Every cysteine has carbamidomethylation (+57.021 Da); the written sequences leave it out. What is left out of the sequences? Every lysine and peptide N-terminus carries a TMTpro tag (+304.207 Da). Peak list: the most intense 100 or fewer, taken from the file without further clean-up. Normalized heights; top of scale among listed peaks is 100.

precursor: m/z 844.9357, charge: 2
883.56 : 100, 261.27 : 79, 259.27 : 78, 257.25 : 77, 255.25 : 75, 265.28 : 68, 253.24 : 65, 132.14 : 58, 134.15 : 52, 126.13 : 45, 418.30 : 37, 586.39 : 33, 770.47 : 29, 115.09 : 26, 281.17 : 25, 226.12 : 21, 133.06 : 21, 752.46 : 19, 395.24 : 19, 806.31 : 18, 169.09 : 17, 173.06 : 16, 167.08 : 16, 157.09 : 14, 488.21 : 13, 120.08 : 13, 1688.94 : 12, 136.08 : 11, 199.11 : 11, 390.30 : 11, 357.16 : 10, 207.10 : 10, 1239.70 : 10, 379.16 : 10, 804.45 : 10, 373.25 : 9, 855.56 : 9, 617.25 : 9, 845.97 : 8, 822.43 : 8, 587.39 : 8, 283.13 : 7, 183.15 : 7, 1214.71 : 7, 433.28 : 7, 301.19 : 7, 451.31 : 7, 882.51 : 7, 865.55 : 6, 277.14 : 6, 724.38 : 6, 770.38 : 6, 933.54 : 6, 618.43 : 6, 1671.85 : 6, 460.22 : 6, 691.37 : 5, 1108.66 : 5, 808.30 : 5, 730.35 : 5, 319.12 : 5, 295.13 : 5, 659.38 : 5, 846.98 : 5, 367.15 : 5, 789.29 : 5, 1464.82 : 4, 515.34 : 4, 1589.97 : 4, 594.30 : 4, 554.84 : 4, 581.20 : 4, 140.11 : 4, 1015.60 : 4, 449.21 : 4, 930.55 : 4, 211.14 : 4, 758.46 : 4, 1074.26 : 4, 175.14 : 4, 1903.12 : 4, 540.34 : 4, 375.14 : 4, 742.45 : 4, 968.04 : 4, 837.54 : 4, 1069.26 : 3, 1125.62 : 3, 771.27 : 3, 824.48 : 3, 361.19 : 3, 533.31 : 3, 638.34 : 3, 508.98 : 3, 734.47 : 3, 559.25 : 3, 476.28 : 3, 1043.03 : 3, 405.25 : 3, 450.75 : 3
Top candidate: LPAPSLPQMMEGN (0.99)
Mods: only the fixed ones
Molecular formula: C67[13C]7H122N16[15N]2O22S2
Theoretical neutral mass: 1687.8598 Da
Precursor mass error: -1.7 ppm
Backbone bonds with an ion: 8 of 12
Interpreted peaks: 319.12 -> y3; 581.20 -> y5; 806.31 -> y7; 418.30 -> b1; 515.34 -> b2; 586.39 -> b3; 770.47 -> b5; 883.56 -> b6; 1108.66 -> b8; 1239.70 -> b9; 789.29 -> y7-NH3; 752.46 -> b5-H2O; 865.55 -> b6-H2O; 390.30 -> a1; 855.56 -> a6; 357.16 -> int. PQM; 126.13 -> reporter; 132.14 -> reporter; 134.15 -> reporter; 587.39 -> b3 M+1

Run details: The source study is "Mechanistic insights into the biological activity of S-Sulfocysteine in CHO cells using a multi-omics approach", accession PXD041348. Sample: Cricetulus griseus. Sample details: run type: fraction series; strain: CHO-K1 GS; material: cells; extract: tryptic peptides, high pH reversed-phase fraction; fraction: fraction 3. Proteins were digested with trypsin. MS instrument: timsTOF Pro.